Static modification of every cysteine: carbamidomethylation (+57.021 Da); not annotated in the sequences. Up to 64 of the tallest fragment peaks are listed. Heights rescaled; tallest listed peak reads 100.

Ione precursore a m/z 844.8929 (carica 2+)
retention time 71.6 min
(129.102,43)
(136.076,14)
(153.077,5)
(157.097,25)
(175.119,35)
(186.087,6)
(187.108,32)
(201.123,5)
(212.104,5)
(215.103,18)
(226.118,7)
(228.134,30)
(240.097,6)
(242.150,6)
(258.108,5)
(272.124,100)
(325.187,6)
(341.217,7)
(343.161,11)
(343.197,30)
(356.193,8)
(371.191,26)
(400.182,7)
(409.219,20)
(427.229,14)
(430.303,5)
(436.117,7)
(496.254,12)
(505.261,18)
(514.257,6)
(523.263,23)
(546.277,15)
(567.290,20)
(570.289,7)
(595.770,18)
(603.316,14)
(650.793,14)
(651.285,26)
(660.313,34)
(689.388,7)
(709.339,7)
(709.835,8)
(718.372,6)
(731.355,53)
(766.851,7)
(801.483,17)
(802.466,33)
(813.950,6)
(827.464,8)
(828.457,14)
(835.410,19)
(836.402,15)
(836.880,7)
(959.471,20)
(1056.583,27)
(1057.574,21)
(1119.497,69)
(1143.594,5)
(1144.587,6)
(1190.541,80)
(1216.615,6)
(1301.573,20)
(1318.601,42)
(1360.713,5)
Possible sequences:
1) GVDVQACLDAHNSFR 99%
Calculated mass: 1687.7737 Da
Precursor error: -1.4 ppm
Order not fixed by the main ion series: G1-V2, L8-D9, S13-F14
Ion assignments:
a_2+: 129.10
b_2+: 157.10
y_1+: 175.12
int. VD-CO: 187.11
int. VD: 215.10
int. VQ: 228.13
b_3+: 272.12
int. DVQ: 343.16
a_4+: 343.20
b_4+: 371.19
y_3+: 409.22
y_4-H2O+: 505.26
y_4+: 523.26
b_6+: 570.29
y_10++: 595.77
y_11-H2O++: 650.79
y_11-NH3++: 651.29
y_5+: 660.31
y_12++: 709.34
y_12++ iso1: 709.84
y_6+: 731.36
y_13++: 766.85
y_8+: 959.47
y_9+: 1119.50
y_10+: 1190.54
y_11-NH3+: 1301.57
y_11+: 1318.60

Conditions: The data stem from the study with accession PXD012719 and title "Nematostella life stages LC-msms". This one is from Nematostella vectensis. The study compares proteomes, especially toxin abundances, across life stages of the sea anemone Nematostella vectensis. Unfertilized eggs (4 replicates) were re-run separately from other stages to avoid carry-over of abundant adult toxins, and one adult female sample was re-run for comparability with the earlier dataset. The proteins had been digested by trypsin. MS instrument: Q Exactive | fragmentation: HCD.